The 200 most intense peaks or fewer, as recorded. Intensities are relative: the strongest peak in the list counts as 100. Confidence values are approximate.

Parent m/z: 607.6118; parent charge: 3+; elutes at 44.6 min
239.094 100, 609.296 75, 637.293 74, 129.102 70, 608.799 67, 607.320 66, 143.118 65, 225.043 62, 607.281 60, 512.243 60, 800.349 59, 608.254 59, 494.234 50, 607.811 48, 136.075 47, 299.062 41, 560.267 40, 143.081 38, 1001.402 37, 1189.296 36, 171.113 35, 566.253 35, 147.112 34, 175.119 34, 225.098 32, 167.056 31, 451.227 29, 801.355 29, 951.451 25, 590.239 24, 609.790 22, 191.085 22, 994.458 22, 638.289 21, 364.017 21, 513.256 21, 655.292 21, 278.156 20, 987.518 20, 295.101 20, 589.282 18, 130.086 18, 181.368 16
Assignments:
175.119 y1
451.227 y3
566.253 y4
637.293 y5
800.349 y6
655.292 y11++
225.098 b2
512.243 b5
609.296 b6
494.234 b5-H2O
136.075 immonium Y
801.355 y6 M+1
Candidate: SHSSLPPNNSYADFER
Certainty: confident
Competing matches: none
Modifications: none
Molecular formula: C78H113N23O28
Backbone bonds with an ion: 8 of 15
Source protein: Death-associated protein kinase 3 (DAPK3, O43293)
Location: 309-324
Protein's organism: Homo sapiens

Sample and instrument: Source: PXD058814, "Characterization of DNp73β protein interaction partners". Sample species: Homo sapiens. The sample: strain: Saos-2; material: cells; extract: co-immunoprecipitate. Proteolysis was carried out with trypsin. Mass spectrometer Q Exactive HF, fragmentation HCD.